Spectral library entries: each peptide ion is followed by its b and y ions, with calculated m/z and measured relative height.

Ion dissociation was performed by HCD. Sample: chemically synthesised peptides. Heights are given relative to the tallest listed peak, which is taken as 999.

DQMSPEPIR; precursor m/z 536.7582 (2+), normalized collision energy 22
175.12: 40 = y1
244.09: 979 = b2
306.18: 50 = y5++
349.70: 20 = y6++
375.13: 290 = b3
385.26: 100 = y3
415.22: 30 = y7++
462.17: 320 = b4
479.24: 20 = y8++
514.30: 20 = y4
611.35: 999 = y5
688.26: 30 = b6
698.38: 719 = y6
829.42: 779 = y7
898.40: 10 = b8

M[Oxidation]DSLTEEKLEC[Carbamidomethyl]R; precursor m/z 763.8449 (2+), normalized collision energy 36
175.12: 180 = y1
263.07: 699 = b2
335.15: 480 = y2
350.10: 370 = b3
464.19: 240 = y3
482.23: 60 = y7++
532.76: 150 = y8++
564.23: 20 = b5
577.28: 380 = y4
589.30: 60 = y9++
632.81: 170 = y10++
690.33: 70 = y11++
705.37: 430 = y5
834.41: 460 = y6
963.46: 599 = y7
1064.50: 999 = y8
1177.59: 230 = y9
1264.62: 180 = y10
1379.65: 60 = y11

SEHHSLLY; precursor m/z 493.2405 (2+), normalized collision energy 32
182.08: 999 = y1
217.08: 70 = b2
246.10: 10 = b4++
289.62: 180 = b5++
295.17: 330 = y2
346.16: 350 = b6++
354.14: 280 = b3
385.20: 10 = y6++
402.70: 120 = b7++
491.20: 420 = b4
578.23: 889 = b5
691.32: 869 = b6
769.40: 50 = y6
804.40: 220 = b7

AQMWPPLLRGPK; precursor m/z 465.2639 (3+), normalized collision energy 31
147.11: 10 = y1
200.10: 240 = b2
331.14: 30 = b3
390.76: 180 = y7++
439.28: 999 = y8++
532.32: 70 = y9++
570.37: 40 = y5
597.84: 40 = y10++
683.46: 30 = y6
780.51: 220 = y7
877.56: 200 = y8

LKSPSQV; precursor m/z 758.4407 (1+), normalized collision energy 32
242.19: 100 = b2
246.14: 200 = y2
329.22: 90 = b3
333.18: 150 = y3
426.27: 10 = b4
430.23: 999 = y4
513.30: 20 = b5
517.26: 579 = y5
641.36: 70 = b6
645.36: 90 = y6

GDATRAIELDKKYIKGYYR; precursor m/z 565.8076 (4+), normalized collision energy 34
173.06: 200 = b2
175.12: 220 = y1
244.09: 30 = b3
251.12: 30 = b5++
286.64: 40 = b6++
338.18: 100 = y2
343.19: 10 = b7++
343.68: 110 = y5++
345.14: 10 = b4
400.23: 50 = y6++
406.90: 80 = y9+++
407.71: 20 = b8++
445.25: 30 = y10+++
481.76: 70 = y7++
482.94: 100 = y11+++
501.24: 180 = b5
525.96: 20 = y12+++
545.81: 200 = y8++
558.27: 999 = y4
568.32: 90 = b15+++
572.28: 230 = b6
587.33: 20 = y14+++
609.85: 290 = y9++
639.36: 30 = y15+++
649.86: 50 = b12++
667.37: 270 = y10++
673.05: 160 = y16+++
685.36: 140 = b7
686.36: 380 = y5
696.72: 310 = y17+++
723.91: 150 = y11++
731.39: 80 = b13++
735.07: 20 = y18+++
787.93: 60 = b14++
788.43: 140 = y12++
799.45: 190 = y6
814.41: 200 = b8
927.49: 30 = b9
962.51: 240 = y7
1042.52: 80 = b10
1090.60: 60 = y8
1170.61: 20 = b11

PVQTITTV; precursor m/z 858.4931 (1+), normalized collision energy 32
197.13: 210 = b2
219.13: 30 = y2
320.18: 30 = y3
325.19: 999 = b3
426.23: 759 = b4
539.32: 120 = b5
640.37: 70 = b6
662.37: 20 = y6
741.41: 20 = b7

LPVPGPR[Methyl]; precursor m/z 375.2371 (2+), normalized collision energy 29
189.13: 50 = y1
211.14: 260 = b2
220.63: 140 = y4++
286.19: 10 = y2
310.21: 30 = b3
318.70: 30 = y6++
343.21: 30 = y3
440.26: 999 = y4
539.33: 160 = y5
636.38: 130 = y6